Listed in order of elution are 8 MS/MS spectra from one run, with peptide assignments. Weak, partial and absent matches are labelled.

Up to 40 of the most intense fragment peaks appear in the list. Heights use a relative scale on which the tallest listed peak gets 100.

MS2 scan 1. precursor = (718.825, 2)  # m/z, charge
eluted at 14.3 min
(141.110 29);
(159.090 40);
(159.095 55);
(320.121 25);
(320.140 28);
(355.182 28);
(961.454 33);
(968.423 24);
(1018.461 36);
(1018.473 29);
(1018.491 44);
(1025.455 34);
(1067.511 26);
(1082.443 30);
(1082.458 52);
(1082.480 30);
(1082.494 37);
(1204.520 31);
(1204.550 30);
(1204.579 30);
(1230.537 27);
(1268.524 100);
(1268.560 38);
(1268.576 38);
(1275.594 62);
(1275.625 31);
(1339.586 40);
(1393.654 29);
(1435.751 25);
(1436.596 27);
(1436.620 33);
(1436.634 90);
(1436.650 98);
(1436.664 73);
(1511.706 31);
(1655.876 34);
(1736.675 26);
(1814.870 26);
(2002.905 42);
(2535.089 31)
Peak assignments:
mz,ion
159.090,imm(W)
355.182,b3
961.454,y10-CH4SO
968.423,y9
1018.473,y11-CH4SO
1025.455,y10
1082.458,y11
1204.550,y12-CH4SO
1230.537,b12
1268.560,y12
1275.594,y13-CH4SO
1339.586,y13
1436.634,prec
Best candidate: PAWGGGGRM[Oxidation]GTWST (prob. 0.90)
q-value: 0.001
Species: Homo sapiens
Precursor neutral mass: 1435.635 Da
Order not shown by the fragments: G6-W12, S13-T14

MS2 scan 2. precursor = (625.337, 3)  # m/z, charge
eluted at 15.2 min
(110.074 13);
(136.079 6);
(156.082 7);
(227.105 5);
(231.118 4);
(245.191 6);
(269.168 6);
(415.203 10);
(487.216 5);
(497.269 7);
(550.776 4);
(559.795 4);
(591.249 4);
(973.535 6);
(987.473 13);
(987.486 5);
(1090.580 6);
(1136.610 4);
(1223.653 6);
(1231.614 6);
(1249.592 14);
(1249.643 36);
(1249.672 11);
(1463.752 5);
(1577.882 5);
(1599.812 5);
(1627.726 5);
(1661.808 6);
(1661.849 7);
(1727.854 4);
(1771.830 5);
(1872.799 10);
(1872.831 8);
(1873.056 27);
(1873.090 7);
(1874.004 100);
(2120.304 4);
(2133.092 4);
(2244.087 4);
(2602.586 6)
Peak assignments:
mz,ion
110.074,imm(H)
559.795,y9-H2O^2
973.535,y8
1136.610,y9
1661.849,y14
1874.004,prec
Best candidate: VITTVSHYLDREVVDK (prob. 0.60) or something unlisted (prob. 0.40)
Precursor neutral mass: 1872.989 Da

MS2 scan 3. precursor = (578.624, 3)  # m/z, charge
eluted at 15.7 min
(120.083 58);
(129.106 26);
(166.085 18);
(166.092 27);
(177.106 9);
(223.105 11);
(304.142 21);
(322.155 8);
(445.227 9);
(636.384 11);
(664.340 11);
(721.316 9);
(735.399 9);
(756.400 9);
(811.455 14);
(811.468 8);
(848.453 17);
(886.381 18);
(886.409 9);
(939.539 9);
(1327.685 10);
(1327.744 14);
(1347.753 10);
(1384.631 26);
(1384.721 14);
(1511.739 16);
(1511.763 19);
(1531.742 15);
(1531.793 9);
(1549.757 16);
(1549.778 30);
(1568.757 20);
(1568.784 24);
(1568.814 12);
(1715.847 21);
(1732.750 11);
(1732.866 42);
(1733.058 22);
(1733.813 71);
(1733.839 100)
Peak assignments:
mz,ion
120.083,imm(F)
166.085,y1
223.105,y2
304.142,b3-H2O
322.155,b3
721.316,y7-H2O
848.453,b8
886.381,y8
1511.739,b14
1531.742,y14-H2O
1549.757,y14
1568.757,b15
1733.839,prec
Best candidate: SPHGKDLLFKDSADGF (prob. 0.90)
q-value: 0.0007
Species: Bos taurus
Precursor neutral mass: 1732.850 Da
Order not shown by the fragments: S1-P2, G4-L8, F9-D14

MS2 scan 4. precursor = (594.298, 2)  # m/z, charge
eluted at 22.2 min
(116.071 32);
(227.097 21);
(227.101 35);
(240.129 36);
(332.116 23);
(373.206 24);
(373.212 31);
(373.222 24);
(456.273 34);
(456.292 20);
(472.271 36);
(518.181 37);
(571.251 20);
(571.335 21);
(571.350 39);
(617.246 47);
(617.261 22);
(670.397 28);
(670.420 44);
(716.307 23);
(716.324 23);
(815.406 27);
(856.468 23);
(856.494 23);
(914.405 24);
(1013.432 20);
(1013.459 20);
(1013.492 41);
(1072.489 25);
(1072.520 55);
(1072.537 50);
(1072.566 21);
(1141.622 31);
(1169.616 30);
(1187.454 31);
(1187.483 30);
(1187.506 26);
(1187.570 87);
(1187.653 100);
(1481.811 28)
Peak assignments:
mz,ion
116.071,y1
227.101,y2-H2O
373.206,y3
472.271,y4
518.181,b4
571.350,y5
617.261,b5
670.420,y6
716.324,b6
815.406,b7
856.494,y7
1072.537,b9
1072.566,y9
Best candidate: DTDWVVVKEP (prob. 0.99)
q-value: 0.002
Species: Homo sapiens
Precursor neutral mass: 1186.581 Da
Order not shown by the fragments: T2-D3, K8-E9

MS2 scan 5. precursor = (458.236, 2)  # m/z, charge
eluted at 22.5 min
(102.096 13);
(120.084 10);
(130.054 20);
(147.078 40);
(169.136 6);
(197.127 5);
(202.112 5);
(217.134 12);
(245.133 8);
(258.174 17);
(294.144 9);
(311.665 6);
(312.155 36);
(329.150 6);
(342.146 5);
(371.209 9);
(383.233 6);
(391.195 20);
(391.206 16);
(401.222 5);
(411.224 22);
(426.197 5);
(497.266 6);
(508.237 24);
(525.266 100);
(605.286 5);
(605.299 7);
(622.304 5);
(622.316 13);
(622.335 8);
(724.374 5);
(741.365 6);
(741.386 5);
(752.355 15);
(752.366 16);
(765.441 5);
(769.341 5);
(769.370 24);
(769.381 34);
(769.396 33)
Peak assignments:
mz,ion
147.078,y1
169.136,a2
197.127,b2
294.144,y2
312.155,b3
391.195,y3
411.224,b4
426.197,internal DVNP
508.237,b5-NH3
525.266,b5
605.299,b6-NH3
622.316,b6
741.386,a7
752.366,b7-NH3
769.381,b7
Best candidate: PVDVNPFQ (prob. 0.99)
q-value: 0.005
Species: Homo sapiens
Precursor neutral mass: 914.457 Da
Order not shown by the fragments: P1-V2

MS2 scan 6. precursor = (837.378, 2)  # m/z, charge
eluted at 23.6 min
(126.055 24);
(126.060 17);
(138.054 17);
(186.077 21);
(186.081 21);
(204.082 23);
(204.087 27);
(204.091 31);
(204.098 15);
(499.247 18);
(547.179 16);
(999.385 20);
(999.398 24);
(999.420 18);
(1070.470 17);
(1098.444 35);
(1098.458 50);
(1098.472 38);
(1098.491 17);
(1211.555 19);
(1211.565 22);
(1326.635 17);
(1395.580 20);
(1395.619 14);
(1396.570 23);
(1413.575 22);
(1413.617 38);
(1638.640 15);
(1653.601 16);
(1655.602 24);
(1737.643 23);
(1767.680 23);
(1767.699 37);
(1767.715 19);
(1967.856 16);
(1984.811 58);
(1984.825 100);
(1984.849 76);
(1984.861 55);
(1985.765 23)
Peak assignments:
mz,ion
999.398,b9
1070.470,a10
1098.472,b10
1211.555,b11
1395.619,b13-H2O
1396.570,b13-NH3
1413.617,b13
Best candidate: GMMIHEQGDVIDSIE (prob. 0.90)
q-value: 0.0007
Species: Homo sapiens
Precursor neutral mass: 1672.741 Da
Order not shown by the fragments: G1-D9, D12-S13, I14-E15

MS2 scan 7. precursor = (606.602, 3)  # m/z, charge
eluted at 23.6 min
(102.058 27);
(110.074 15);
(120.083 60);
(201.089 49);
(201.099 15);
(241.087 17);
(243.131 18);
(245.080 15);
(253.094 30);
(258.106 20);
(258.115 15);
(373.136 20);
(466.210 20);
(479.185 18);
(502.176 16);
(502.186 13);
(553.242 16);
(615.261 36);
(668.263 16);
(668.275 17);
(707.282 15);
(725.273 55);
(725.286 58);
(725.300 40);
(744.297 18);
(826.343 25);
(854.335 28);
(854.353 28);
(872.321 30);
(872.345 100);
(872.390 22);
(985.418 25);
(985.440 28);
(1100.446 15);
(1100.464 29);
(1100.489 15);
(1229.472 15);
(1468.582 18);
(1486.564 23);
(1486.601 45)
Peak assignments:
mz,ion
110.074,imm(H)
120.083,imm(F)
201.089,y2-H2O
253.094,b2
373.136,internal DEQ
466.210,b4
502.176,internal DEQE
553.242,b5
615.261,b11^2
668.263,b6
707.282,b7-H2O
725.286,b7
854.335,b8-H2O
872.345,b8
985.440,b9
1100.464,b10
1468.582,b13-H2O
1486.601,b13
Best candidate: HDVNSDGFLDEQELEA (prob. 0.99)
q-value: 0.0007
Species: Homo sapiens
Precursor neutral mass: 1816.784 Da
Order not shown by the fragments: H1-D2, V3-N4, Q12-E13, L14-A16

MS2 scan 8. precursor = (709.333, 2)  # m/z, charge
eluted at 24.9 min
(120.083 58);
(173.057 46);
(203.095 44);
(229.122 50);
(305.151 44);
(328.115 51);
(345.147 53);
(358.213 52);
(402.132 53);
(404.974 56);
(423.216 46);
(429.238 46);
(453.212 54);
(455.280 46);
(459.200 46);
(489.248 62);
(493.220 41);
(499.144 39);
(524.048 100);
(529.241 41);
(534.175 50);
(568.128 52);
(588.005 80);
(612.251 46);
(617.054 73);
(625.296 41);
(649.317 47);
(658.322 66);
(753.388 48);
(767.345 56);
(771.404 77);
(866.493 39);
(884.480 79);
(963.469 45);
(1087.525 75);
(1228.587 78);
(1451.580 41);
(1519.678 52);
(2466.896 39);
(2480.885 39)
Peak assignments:
mz,ion
120.083,imm(F)
173.057,y2-NH3
358.213,internal PFL
402.132,y4-NH3
534.175,y5
658.322,b6
753.388,b7-H2O
771.404,b7
866.493,b8-H2O
884.480,b8
1087.525,y10-H2O
1228.587,b11
Best candidate: TPNTPFLIDNDGN (prob. 0.90)
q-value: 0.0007
Species: Homo sapiens
Precursor neutral mass: 1416.651 Da
Order not shown by the fragments: T1-F6, D9-D11, G12-N13

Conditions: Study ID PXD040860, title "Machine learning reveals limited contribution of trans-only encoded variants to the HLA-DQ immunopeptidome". The material is from Homo sapiens. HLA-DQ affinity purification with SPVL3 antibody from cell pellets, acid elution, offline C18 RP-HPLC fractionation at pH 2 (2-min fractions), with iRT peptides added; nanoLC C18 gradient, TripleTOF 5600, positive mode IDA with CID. Conditions of this sample: run type: fraction series; strain: IHW09084; material: HLA-homozygous B lymphoblastoid cells; medium: RPMI with 15% fetal bovine serum and sodium pyruvate; extract: HLA-DQ-bound peptides (SPVL3 antibody affinity eluate); fraction: RP-HPLC fraction 21. No digest: the peptides were measured without adding a protease. Spectra were acquired on TripleTOF 5600.